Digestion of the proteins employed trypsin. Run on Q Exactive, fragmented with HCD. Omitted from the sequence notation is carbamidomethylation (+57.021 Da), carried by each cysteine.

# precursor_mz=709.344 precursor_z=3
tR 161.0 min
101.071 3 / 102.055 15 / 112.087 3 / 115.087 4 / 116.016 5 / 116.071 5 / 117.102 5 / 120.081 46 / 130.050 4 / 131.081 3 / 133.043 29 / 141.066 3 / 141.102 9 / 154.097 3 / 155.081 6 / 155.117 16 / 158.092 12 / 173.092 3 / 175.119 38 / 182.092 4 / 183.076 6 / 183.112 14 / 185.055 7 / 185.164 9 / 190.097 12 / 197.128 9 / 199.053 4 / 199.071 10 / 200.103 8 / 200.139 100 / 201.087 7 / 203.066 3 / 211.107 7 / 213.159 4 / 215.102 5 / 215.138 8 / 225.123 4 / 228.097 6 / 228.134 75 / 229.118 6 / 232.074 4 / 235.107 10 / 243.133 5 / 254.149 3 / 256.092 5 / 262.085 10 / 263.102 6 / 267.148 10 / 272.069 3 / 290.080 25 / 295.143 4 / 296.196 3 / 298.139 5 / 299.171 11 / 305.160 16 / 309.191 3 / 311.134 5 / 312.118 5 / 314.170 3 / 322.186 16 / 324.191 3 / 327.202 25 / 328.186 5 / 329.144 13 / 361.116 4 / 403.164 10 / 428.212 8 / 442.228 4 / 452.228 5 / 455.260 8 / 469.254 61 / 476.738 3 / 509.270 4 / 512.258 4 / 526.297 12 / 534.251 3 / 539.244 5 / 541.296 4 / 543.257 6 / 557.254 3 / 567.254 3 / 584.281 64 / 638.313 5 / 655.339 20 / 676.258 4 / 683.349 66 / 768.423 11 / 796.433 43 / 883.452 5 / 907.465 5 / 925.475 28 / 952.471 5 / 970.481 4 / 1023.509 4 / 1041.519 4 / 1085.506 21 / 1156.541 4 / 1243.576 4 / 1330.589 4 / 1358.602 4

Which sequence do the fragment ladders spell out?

With a charge of 3+, the precursor at m/z 709.344 amounts to 2125.010 Da as a neutral molecule.

The y series is read from the C-terminus and starts from water plus a proton (19.018):
y1 175.119: +156.101 = R
y2 322.186: +147.067 = F
y3 469.254: +147.068 = F
y4 584.281: +115.027 = D
y5 683.349: +99.068 = V
y6 796.433: +113.084 = L/I
y7 925.475: +129.042 = E
y8 1085.506: +160.031 = C(+57.02)
y9 1156.541: +71.035 = A
y10 1243.576: +87.035 = S
y11 1358.602: +115.026 = D
Gap between the last y ion and the whole peptide (MH+): 767.42 = a gap, not read here

b series (read from the N-terminus; start 1.007, a proton):
b2 228.134: +227.127 = a gap that fits A + R, or L/I + N, or Q + V (order open)
b3 327.202: +99.068 = V
b4 455.260: +128.058 = Q
b5 526.297: +71.037 = A
b6 655.339: +129.042 = E
b7 768.423: +113.084 = L/I
b8 883.452: +115.029 = D
b9 970.481: +87.029 = S
b10 1041.519: +71.038 = A
b12 1330.589: +289.070 = a gap that fits C(+57.02) + E (order open)

Partial sequence: [gap 227.127]VQAELDSACELVDFFR. L = Leu or Ile.

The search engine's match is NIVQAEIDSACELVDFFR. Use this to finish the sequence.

227.127 = NI (calculated 227.127)
Whole peptide: calculated 2125.015 Da, measured 2125.010.

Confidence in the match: almost certain, 99%
Peaks accounted for: 175.119 = y1 +R; 322.186 = y2 +F; 469.254 = y3 +F; 584.281 = y4 +D; 683.349 = y5 +V; 796.433 = y6 +L; 925.475 = y7 +E; 1085.506 = y8 +C; 543.257 = y8++; 1156.541 = y9 +A; 1243.576 = y10 +S; 1358.602 = y11 +D; 228.134 = b2 +NI; 327.202 = b3 +V; 455.260 = b4 +Q; 526.297 = b5 +A; 655.339 = b6 +E; 768.423 = b7 +I; 883.452 = b8 +D; 970.481 = b9 +S; 1041.519 = b10 +A; 1330.589 = b12 +CE; 158.092 = y1-NH3; 305.160 = y2-NH3; 452.228 = y3-NH3; 567.254 = y4-NH3; 907.465 = y7-H2O; 534.251 = y8-H2O++; 211.107 = b2-NH3; 309.191 = b3-H2O; 509.270 = b5-NH3; 638.313 = b6-NH3; 952.471 = b9-H2O; 1023.509 = b10-H2O; 200.139 = a2; 173.092 = int(AE-CO); 183.076 = int(AE-H2O); 185.055 = int(DS-H2O); 185.164 = int(IV-CO); 200.103 = int(QA); 201.087 = int(AE); 203.066 = int(DS); 213.159 = int(IV); 215.102 = int(VD); 215.138 = int(EI-CO); 225.123 = int(EI-H2O); 229.118 = int(ID); 232.074 = int(AC); 235.107 = int(DF-CO); 243.133 = int(EI); 262.085 = int(CE-CO); 263.102 = int(DF); 267.148 = int(FF-CO); 272.069 = int(CE-H2O); 290.080 = int(CE); 295.143 = int(FF); 299.171 = int(VQA); 311.134 = int(QAE-H2O); 314.170 = int(AEI); 328.186 = int(LVD); 329.144 = int(QAE); 361.116 = int(ACE); 403.164 = int(CEL); 428.212 = int(VQAE); 442.228 = int(QAEI); 101.071 = Q immonium; 102.055 = E immonium; 112.087 = R-NH3 immonium; 120.081 = F immonium; 133.043 = C(cam) immonium